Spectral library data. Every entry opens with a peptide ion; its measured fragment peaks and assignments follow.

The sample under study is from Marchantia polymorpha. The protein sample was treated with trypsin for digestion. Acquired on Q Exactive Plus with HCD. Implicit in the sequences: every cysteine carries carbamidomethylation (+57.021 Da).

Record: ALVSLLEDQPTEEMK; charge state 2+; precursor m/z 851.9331
[122.941,4]
[129.102,9] = y1-H2O+
[130.086,7] = y1-NH3+
[147.112,18] = y1+
[157.133,47] = a2+
[173.128,7] = int(SL-CO)
[175.118,7]
[185.128,100] = b2+
[187.107,14] = int(VS)
[201.123,14] = int(SL)
[227.174,4] = int(LL)
[234.144,6]
[239.174,9]
[243.133,7] = int(LE)
[253.190,7]
[254.149,13]
[272.160,8]
[278.152,14] = y2+
[282.180,20] = int(LVS-H2O)
[284.196,26] = b3+
[300.190,11] = int(LVS)
[314.205,8] = int(SLL)
[352.258,7]
[353.217,38] = b4-H2O+
[367.232,41]
[368.231,5]
[371.228,25] = b4+
[385.242,16]
[389.185,8] = y3-H2O+
[407.195,10] = y3+
[421.279,6]
[438.306,7]
[439.289,7]
[456.317,11] = a5+
[457.191,11] = int(PTEE)
[466.301,30] = b5-H2O+
[480.317,9]
[484.312,20] = b5+
[496.276,4]
[498.323,7]
[536.238,8] = y4+
[579.387,6] = b6-H2O+
[588.232,6] = int(PTEEM)
[597.394,7] = b6+
[637.285,5] = y5+
[644.349,5]
[716.324,7] = y6-H2O+
[734.336,77] = y6+
[783.853,9]
[798.859,4]
[805.866,7]
[820.873,12]
[830.376,6]
[844.388,12] = y7-H2O+
[845.370,26] = y7-NH3+
[862.394,18] = y7+
[977.420,38] = y8+
[1088.450,13] = y9-H2O+
[1106.464,71] = y9+
[1108.452,4]
[1219.548,73] = y10+
[1332.632,19] = y11+
[1419.662,43] = y12+
[1518.741,6] = y13+
Probability correct: 99%